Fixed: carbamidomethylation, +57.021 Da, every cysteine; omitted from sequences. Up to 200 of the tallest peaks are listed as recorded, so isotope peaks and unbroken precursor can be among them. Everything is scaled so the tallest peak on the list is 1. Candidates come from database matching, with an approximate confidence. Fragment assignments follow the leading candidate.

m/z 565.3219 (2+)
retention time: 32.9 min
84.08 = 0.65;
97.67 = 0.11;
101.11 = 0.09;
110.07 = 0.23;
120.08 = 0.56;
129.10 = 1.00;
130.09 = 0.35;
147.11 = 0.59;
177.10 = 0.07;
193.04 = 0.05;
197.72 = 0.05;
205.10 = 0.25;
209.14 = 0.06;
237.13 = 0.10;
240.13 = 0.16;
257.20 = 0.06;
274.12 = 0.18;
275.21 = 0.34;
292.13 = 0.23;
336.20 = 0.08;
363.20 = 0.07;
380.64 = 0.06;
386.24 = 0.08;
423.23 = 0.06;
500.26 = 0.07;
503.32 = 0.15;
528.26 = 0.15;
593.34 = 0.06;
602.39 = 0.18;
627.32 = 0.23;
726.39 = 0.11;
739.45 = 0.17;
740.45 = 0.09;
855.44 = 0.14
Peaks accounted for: 147.11 = y1 +K; 275.21 = y2 +K; 503.32 = y4 +VE; 602.39 = y5 +V; 739.45 = y6 +H; 205.10 = b2 +FG; 292.13 = b3 +S; 528.26 = b5 +VH; 627.32 = b6 +V; 726.39 = b7 +V; 855.44 = b8 +E; 129.10 = y1-H2O; 130.09 = y1-NH3; 257.20 = y2-H2O; 386.24 = y3-H2O; 274.12 = b3-H2O; 177.10 = a2; 500.26 = a5; 209.14 = int VH-CO; 237.13 = int VH; 336.20 = int VHV; 423.23 = int SVHV; 84.08 = immonium K-NH3; 101.11 = immonium K; 110.07 = immonium H; 120.08 = immonium F; 740.45 = y6 M+1
Top candidate: FGSVHVVEKK (confident)
PTMs: none | Chemical formula: C52H84N14O14 | Error: +0.1 ppm | Explained intensity: 92% | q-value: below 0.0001 | Protein: Pentacotripeptide-repeat region of PRORP domain-containing protein (LtaPh_2904451, A0A640KL19) | Species: Leishmania tarentolae | Measured neutral mass: 1128.629 Da | Stretches of unproven order: F1-G2

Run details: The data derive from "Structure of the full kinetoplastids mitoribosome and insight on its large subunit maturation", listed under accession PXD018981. Species in the dataset: Leishmania tarentolae and Trypanosoma cruzi cruzi. Digested with trypsin. The mass spectrometer used for acquisition was Q Exactive.